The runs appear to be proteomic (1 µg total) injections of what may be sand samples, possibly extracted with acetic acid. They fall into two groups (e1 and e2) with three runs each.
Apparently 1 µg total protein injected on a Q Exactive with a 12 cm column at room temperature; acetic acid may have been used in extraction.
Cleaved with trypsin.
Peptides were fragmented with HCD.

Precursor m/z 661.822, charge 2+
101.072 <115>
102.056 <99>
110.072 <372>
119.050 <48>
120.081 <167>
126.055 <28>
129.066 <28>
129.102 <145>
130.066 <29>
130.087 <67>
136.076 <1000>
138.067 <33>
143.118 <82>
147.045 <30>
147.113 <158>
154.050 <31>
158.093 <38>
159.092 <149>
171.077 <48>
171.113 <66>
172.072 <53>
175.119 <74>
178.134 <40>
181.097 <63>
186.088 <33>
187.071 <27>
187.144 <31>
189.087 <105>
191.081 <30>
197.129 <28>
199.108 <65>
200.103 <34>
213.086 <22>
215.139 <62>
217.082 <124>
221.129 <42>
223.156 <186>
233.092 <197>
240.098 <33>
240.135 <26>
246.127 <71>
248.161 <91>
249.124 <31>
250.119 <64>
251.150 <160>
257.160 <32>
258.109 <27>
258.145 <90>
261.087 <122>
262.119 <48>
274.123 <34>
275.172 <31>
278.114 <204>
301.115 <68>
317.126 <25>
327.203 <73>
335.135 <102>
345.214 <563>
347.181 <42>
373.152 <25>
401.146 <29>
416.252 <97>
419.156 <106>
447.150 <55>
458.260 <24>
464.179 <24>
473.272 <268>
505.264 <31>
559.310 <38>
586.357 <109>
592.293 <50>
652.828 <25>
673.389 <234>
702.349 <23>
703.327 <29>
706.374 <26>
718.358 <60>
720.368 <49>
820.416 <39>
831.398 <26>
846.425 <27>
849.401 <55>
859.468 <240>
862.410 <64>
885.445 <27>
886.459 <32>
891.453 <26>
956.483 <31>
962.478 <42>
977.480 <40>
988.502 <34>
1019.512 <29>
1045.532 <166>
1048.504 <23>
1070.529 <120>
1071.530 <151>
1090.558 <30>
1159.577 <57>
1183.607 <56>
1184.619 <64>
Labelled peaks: y1 +K at 147.113, y2 +T at 248.161, y3 +P at 345.214, y4 +A at 416.252, y5 +G at 473.272, y6 +I at 586.357, y7 +S at 673.389, y8 +W at 859.468, y9 +E at 988.502, y10 +G at 1045.532, y11 +N at 1159.577, b2 +YN at 278.114, b3 +G at 335.135, b4 +E at 464.179, y1-H2O at 129.102, y1-NH3 at 130.087, y3-H2O at 327.203, b2-NH3 at 261.087, b3-H2O at 317.126, b4-NH3 at 447.150, a2 at 250.119, internal-GA-CO at 101.072, internal-GA at 129.066, internal-IG-CO at 143.118, internal-IG at 171.113, internal-NG at 172.072, internal-PT-H2O at 181.097, internal-GE at 187.071, internal-PT at 199.108, internal-SIG-H2O at 240.135, internal-SIG at 258.145, internal-NGE at 301.115, internal-GEW at 373.152, Imm-E at 102.056, Imm-Y at 136.076, Imm-W at 159.092
Matches: {"YNGEWSIGAPTK": "99%"}
Mods: none
Chemical formula: C60H87N15O19
Theoretical neutral mass: 1321.6303 Da
Bonds covered: 11 of 11
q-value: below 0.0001
Observed mass: 1321.629 Da
Another precursor seems to contribute: KSEITFNAQLEQSTEQK (3+, m/z 661.00): y2 at 275.172, b4 at 458.260, y4 at 505.264, b5 at 559.310, y5 at 592.293, b6 at 706.374, b7 at 820.416, y7 at 849.401, b8 at 891.453, y8 at 962.478, b9 at 1019.512